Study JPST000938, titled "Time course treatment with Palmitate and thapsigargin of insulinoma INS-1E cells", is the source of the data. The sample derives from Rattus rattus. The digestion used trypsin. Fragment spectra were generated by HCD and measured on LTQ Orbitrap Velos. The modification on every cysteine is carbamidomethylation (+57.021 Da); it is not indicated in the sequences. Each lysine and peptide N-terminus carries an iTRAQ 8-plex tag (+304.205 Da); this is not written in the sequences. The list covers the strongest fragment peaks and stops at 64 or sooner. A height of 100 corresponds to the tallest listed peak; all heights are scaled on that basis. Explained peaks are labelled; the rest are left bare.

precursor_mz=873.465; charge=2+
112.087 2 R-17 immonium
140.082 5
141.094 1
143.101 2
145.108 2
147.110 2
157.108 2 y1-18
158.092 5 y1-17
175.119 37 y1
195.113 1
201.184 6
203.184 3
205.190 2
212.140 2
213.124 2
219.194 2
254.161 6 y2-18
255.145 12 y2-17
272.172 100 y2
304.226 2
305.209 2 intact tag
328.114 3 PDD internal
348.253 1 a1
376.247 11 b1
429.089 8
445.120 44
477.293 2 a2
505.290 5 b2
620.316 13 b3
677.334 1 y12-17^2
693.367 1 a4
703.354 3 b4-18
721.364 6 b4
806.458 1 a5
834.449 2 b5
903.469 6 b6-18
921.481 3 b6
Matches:
* AEDTISILPDDPR [99%]
Chemical formula: C68[13C]7H124N19[15N]O27
Monoisotopic mass: 1744.9150 Da
Intensity explained: 72%
Bonds covered: 8 of 12
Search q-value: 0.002
Source protein: Protein Churchill (Churc1, F7FBS9)
Residues the ladder does not order: I7-D11